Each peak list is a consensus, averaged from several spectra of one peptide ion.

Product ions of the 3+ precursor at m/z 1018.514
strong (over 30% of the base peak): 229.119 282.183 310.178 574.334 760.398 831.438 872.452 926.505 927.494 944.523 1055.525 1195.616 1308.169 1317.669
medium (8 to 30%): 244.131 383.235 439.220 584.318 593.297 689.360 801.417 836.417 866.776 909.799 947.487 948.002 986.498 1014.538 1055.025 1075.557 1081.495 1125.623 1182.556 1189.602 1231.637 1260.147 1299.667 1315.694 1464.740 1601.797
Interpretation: Q[-17.0265]VVEPGAPALHAIADHFGANMIAADGTLQR
Reliability: 0.99
Modifications: cyclisation to pyroglutamate on Q1
Formula: C134H209N39O41S
Calculated monoisotopic mass: 3052.5189 Da
Cleavages seen: 16 of 29
Protein: Dephospho-CoA kinase (coaE, P0A6I9)
Position in protein: 38-67
Organism: Escherichia coli
Explained peaks:
y5: 574.334
y6: 689.360
y7: 760.398
y8: 831.438
y9: 944.523
y10: 1075.557
y11: 1189.602
y13: 1317.669
y14: 1464.740
y15: 1601.797
y19 2+: 986.498
y20 2+: 1055.025
y23 2+: 1195.616
y26 2+: 1308.169
b3: 310.178
b4: 439.220
b6: 593.297
b21 2+: 1055.525
y9-H2O: 926.505
y13-H2O: 1299.667
b10-H2O: 927.494
a3: 282.183
int. VE: 229.119

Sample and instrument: Taxon: Escherichia coli. Fragmentation was done with HCD.